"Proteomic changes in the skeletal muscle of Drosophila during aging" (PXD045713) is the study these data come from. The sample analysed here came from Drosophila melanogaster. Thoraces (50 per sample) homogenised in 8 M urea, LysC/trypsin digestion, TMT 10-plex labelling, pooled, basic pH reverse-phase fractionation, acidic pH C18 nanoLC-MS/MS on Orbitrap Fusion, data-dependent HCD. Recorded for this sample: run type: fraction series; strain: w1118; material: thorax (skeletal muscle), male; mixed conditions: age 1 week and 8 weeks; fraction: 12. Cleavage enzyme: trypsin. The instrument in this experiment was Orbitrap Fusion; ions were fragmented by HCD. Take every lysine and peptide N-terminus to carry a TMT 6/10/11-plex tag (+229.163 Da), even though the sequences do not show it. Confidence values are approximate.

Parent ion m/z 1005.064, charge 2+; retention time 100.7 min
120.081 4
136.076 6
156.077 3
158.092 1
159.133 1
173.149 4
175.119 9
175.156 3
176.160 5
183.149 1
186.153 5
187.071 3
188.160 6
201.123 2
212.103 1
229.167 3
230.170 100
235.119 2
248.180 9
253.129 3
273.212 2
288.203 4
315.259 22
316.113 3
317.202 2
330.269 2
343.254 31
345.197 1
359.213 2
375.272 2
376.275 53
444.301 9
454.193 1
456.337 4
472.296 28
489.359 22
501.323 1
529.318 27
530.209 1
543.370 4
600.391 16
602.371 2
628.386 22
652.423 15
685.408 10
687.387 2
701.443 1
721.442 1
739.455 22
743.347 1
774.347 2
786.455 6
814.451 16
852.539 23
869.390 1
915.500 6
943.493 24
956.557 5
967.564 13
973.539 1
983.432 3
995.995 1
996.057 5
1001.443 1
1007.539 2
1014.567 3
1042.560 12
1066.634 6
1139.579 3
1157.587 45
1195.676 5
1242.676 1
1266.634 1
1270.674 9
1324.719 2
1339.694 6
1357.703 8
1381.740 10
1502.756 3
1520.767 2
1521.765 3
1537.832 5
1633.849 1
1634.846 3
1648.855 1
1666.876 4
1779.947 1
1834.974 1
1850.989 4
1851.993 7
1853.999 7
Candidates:
- LEGVGEEVDISYLK (prob. 99%)
Mods: only the fixed ones; Elemental formula: C85[13C]8H151N17[15N]2O29; Theoretical neutral mass: 2008.1134 Da; Intensity explained: 82%; Bonds covered: 13 of 13; Protein's organism: Drosophila melanogaster; Observed mass: 2008.113 Da
Fragment matches: 136.076: imm. Y, 187.071: int EG, 201.123: int IS, 230.170: tag ion, 315.259: a1, 316.113: int GEE, 343.254: b1, 376.275: y1, 444.301: a2, 472.296: b2, 489.359: y2, 501.323: a3, 529.318: b3, 600.391: a4, 628.386: b4, 652.423: y3, 685.408: b5, 721.442: y4-H2O, 739.455: y4, 786.455: a6, 814.451: b6, 852.539: y5, 915.500: a7, 943.493: b7, 967.564: y6, 996.057: p-H2O++, 1014.567: a8, 1042.560: b8, 1066.634: y7, 1139.579: b9-H2O, 1157.587: b9, 1195.676: y8, 1242.676: a10, 1270.674: b10, 1324.719: y9, 1339.694: b11-H2O, 1357.703: b11, 1381.740: y10, 1502.756: b12-H2O, 1520.767: b12, 1521.765: b12 M+1, 1537.832: y12, 1633.849: b13, 1648.855: y13-H2O, 1666.876: y13